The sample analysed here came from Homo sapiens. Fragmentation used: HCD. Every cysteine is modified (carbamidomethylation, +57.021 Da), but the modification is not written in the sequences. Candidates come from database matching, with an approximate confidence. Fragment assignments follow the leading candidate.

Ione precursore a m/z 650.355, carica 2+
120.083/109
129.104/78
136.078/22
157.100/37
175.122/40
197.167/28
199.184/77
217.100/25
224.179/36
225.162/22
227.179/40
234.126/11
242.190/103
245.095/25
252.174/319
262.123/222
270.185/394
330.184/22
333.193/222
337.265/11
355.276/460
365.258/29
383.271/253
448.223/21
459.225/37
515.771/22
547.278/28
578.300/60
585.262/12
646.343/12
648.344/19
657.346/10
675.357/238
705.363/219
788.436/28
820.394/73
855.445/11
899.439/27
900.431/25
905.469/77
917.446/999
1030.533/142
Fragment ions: y1 +R (175.122), y3 +GT (333.193), y4 +D (448.223), y6 +TV (648.344), y7 +G (705.363), y8 +D (820.394), y9 +P (917.446), y9^2+ (459.225), y10 +L (1030.533), y10^2+ (515.771), y9-H2O (899.439), y9-NH3 (900.431), IL-CO internal (199.184), IL internal (227.179), PDGTVD internal (585.262)
Shortlist:
#1 RILPDGTVDGTR (high, 90%)
Modifications: none | Chemical formula: C54H94N18O19 | Theoretical neutral mass: 1298.6943 Da | Matched intensity: 43% | From protein: Fibroblast growth factor 1 (FGF1, P05230) | Species: Homo sapiens | Stretches of unproven order: R1-I2, T7-V8, G10-T11